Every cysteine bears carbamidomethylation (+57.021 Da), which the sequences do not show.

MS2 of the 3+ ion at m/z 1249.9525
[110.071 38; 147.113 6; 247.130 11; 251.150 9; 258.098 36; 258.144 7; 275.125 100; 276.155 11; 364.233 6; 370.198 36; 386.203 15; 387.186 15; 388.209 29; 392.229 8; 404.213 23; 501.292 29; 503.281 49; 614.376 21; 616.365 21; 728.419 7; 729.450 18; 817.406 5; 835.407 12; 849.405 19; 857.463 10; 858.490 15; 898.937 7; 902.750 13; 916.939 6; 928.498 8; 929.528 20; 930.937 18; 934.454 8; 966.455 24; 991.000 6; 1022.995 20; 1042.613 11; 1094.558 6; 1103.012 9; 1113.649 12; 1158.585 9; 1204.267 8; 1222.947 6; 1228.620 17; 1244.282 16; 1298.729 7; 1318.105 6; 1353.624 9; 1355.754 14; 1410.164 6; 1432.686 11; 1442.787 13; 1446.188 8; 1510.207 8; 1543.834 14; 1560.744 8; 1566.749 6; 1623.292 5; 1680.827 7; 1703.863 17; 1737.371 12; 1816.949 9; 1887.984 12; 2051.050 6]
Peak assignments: 147.113 y(1), 276.155 y(2), 404.213 y(3), 503.281 y(4), 616.365 y(5), 729.450 y(6), 858.490 y(7), 929.528 y(8), 1042.613 y(9), 1113.649 y(10), 1298.729 y(12), 1355.754 y(13), 1442.787 y(14), 1543.834 y(15), 1703.863 y(16), 1816.949 y(17), 1887.984 y(18), 2051.050 y(19), 1094.558 y(20)++, 1158.585 y(22)++, 1446.188 y(27)++, 1680.827 y(31)++, 1737.371 y(32)++, 1204.267 y(33)+++, 275.125 b(2), 388.209 b(3), 501.292 b(4), 251.150 b(4)++, 614.376 b(5), 728.419 b(6), 857.463 b(7), 928.498 b(8), 1432.686 b(12), 1560.744 b(14), 849.405 b(15)++, 930.937 b(16)++, 966.455 b(17)++, 1022.995 b(18)++, 1103.012 b(19)++, 1318.105 b(24)++, 1353.624 b(25)++, 1410.164 b(26)++, 1510.207 b(28)++, 1566.749 b(29)++, 1623.292 b(30)++, 258.144 y(2)-H2O, 386.203 y(3)-H2O, 387.186 y(3)-NH3, 370.198 b(3)-H2O, 247.130 a(2), 1228.620 parent-CH4SO+++, 1244.282 parent-NH3+++, 364.233 internal HLI, 110.071 imm. H
Call: HHLIINEAM[Oxidation]LEDAGHYALCTSGGQALAELIVQEK (confidence 99%)
Mods: oxidation on M9
Formula: C162H259N45O53S2
Protein match: Myosin-binding protein C, cardiac-type (MYBPC3, Q14896)
Protein's organism: Homo sapiens
Observed mass: 3746.836 Da

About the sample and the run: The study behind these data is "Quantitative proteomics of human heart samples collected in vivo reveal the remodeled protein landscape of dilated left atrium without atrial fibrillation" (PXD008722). Biological source: Homo sapiens. The proteins had been digested by trypsin. Peptides were fragmented with HCD and the spectra were recorded on Q Exactive.